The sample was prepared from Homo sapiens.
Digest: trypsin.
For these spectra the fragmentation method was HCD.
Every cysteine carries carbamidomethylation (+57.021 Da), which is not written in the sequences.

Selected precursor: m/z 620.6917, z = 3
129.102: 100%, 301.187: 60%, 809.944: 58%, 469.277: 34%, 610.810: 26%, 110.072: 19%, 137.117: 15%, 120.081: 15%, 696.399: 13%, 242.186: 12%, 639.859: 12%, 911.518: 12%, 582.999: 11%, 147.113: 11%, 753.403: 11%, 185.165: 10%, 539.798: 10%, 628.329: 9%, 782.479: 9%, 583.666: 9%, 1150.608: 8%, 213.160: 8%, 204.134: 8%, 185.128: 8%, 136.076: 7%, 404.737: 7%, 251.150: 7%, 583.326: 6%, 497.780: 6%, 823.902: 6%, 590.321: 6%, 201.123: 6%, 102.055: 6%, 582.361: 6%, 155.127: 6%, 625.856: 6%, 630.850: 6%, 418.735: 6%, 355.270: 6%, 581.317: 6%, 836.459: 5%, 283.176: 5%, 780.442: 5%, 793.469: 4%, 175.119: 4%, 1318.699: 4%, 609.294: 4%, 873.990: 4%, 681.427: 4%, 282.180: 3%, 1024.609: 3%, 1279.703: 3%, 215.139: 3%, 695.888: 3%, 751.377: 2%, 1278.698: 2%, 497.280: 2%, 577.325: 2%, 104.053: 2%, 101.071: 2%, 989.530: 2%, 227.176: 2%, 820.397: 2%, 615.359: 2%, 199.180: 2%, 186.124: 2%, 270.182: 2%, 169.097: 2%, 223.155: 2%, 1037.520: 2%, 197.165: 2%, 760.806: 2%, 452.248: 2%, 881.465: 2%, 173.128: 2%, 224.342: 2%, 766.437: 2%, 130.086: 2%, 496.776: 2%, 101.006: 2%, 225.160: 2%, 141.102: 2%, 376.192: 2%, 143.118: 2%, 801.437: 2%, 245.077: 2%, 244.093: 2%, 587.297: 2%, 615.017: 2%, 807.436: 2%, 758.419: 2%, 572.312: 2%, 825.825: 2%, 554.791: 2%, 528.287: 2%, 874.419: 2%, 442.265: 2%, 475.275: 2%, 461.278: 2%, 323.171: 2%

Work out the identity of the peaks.
y1-H2O (129.10), y3 (301.19), y15^2 (809.94), y5 (469.28), imm H (110.07), b12^2 (696.40), b2 (242.19), b11^2 (639.86), y9 (911.52), y16^3 (583.00), y1 (147.11), y14^2 (753.40), VI-CO internal (185.17), b9^2 (539.80), y8 (782.48), VI internal (213.16), y2 (204.13), HL internal (251.15), b10^2 (590.32), TV internal (201.12), imm E (102.06), y6 (582.36), b11-H2O^2 (630.85), b7^2 (418.74), b3 (355.27), b10-H2O^2 (581.32), b7 (836.46), y3-H2O (283.18), b14^2 (780.44), y16^2 (873.99), y7 (681.43), IPA internal (282.18), y10 (1024.61), b11 13C (1279.70), y13^2 (695.89), b11 (1278.70), imm Q (101.07), y2-H2O (186.12), PA internal (169.10), HL-CO internal (223.16), y5-NH3 (452.25), TV-CO internal (173.13), y1-NH3 (130.09), b2-NH3 (225.16), PA-CO internal (141.10), y15-NH3^2 (801.44), DQ internal (244.09), precursor-NH3^3 (615.02), b8^2 (475.28), PAPG internal (323.17)

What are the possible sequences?
LKLDQTHLETVIPAPGK, probability 0.99